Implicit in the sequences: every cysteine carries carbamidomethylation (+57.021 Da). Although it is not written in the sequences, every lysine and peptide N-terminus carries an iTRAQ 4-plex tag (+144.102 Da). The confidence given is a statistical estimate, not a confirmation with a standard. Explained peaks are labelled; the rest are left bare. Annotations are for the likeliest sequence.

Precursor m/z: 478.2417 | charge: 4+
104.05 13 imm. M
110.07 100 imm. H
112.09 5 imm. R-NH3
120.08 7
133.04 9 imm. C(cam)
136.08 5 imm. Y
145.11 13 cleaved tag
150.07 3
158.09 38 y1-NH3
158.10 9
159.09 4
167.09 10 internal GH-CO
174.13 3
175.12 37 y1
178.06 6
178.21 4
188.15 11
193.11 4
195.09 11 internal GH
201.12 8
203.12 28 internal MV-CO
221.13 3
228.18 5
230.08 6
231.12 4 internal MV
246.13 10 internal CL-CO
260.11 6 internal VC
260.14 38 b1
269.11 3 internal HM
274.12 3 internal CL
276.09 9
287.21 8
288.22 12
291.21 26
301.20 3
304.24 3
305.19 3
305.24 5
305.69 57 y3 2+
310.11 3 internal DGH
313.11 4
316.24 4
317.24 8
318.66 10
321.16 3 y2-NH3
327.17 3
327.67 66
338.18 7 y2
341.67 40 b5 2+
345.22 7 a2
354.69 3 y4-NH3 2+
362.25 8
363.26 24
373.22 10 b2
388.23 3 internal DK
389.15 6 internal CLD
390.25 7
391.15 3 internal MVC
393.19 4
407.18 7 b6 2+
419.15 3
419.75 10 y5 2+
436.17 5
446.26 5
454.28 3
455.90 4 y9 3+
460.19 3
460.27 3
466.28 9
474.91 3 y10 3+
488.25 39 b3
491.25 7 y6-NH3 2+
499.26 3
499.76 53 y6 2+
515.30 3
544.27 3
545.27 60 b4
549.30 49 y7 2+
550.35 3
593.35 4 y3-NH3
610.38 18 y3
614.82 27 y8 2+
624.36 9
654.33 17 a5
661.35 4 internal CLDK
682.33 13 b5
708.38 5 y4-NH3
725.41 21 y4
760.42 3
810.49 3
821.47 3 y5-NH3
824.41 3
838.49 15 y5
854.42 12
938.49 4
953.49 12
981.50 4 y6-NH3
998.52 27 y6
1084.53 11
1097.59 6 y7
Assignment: DIDGHMVCLDKYR (confidence 0.99)
Chemical formula: C76[13C]6H132N22[15N]2O24S2; Bonds covered: 12 of 12; Observed mass: 1908.938 Da; Order taken from the database: none

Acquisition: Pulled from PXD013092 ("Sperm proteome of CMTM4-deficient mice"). Sample organism: Mus musculus. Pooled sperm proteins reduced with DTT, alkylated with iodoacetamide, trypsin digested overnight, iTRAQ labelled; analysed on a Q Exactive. The sample: material: sperm; itraq mix: Cmtm4 knockout and wild type. Peptides were produced with trypsin as the protease. What were the spectra measured on? Q Exactive.